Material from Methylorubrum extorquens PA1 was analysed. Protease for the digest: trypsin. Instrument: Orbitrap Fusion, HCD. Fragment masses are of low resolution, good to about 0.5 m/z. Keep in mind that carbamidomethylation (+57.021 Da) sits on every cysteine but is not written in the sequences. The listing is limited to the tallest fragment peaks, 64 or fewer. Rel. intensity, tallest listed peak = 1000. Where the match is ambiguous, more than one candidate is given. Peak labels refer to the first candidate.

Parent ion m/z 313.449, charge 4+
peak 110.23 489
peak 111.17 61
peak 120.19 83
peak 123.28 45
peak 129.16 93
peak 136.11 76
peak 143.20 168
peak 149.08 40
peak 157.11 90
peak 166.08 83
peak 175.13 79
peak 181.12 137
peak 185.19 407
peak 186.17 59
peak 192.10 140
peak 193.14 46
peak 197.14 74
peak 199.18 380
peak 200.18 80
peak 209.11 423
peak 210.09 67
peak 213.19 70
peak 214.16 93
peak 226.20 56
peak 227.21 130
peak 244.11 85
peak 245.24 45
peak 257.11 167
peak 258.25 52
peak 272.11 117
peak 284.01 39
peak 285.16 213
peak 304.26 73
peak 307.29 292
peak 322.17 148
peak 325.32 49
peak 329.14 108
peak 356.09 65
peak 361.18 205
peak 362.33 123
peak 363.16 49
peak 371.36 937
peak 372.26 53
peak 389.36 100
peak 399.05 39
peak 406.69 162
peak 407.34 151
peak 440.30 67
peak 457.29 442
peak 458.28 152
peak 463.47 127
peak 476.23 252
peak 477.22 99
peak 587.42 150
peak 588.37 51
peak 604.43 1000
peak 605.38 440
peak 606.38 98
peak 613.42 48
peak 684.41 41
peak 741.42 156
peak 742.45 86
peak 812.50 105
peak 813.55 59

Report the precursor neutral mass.
1249.767 Da, the result of (m/z minus 1.00728) times 4.

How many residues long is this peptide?
The peptide is 11 residues long.

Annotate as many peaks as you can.
110.23: H immonium | 120.19: F immonium | 129.16: y1-H2O | 185.19: a2 | 213.19: b2 | 226.20: y2-H2O | 227.21: y2-NH3 | 244.11: y2 | 371.36: y6(2+) | 406.69: y7(2+) | 440.30: y4-NH3 | 457.29: y4 | 458.28: y4 isotope | 463.47: y8(2+) | 604.43: y5 | 605.38: y5 isotope | 741.42: y6 | 742.45: y6 isotope | 812.50: y7 | 813.55: y7 isotope

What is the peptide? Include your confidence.
VILLAHFGRPK
Probability correct: 0.99